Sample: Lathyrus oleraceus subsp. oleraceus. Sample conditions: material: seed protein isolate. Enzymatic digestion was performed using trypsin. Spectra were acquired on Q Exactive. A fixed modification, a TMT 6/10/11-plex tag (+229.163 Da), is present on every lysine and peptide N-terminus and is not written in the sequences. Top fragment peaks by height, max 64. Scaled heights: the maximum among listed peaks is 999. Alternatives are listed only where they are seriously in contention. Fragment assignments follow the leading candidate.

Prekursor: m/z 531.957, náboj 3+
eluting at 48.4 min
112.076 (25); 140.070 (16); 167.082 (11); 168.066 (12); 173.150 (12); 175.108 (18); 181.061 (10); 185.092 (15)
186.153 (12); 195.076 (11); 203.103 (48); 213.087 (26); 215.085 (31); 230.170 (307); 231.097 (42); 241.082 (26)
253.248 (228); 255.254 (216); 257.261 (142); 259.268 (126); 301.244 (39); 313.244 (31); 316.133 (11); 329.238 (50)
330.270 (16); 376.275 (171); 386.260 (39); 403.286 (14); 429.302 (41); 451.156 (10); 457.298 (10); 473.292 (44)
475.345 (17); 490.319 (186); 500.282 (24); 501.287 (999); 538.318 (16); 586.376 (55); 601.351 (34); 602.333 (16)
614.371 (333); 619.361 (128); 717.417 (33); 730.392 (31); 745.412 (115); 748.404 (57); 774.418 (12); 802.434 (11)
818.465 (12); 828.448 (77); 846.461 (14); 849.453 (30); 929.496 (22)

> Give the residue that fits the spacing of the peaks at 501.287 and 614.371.
A gap of 113.084 fits leucine or isoleucine (L/I), residue mass 113.084.

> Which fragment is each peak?
203.10 = internal TE-CO; 213.09 = internal TE-H2O; 230.17 = cleaved tag; 231.10 = internal TE; 301.24 = a1+; 329.24 = b1+; 376.28 = y1+; 386.26 = b2+; 473.29 = a3+; 490.32 = y2+; 501.29 = b3+; 586.38 = a4+; 601.35 = y3-H2O+; 602.33 = y3-NH3+; 614.37 = b4+; 619.36 = y3+; 717.42 = a5+; 730.39 = y4-H2O+; 745.41 = b5+; 748.40 = y4+; 818.47 = a6+; 828.45 = b6-H2O+; 846.46 = b6+; 849.45 = y5+

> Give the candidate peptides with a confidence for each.
VGDIMTEENK, very high

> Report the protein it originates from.
CBS domain-containing protein cbsx3 (KIW84_021576, A0A9D5B9J6, Pisum sativum), residues 131 to 140.

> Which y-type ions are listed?
y1, y2, y3, y4 and y5.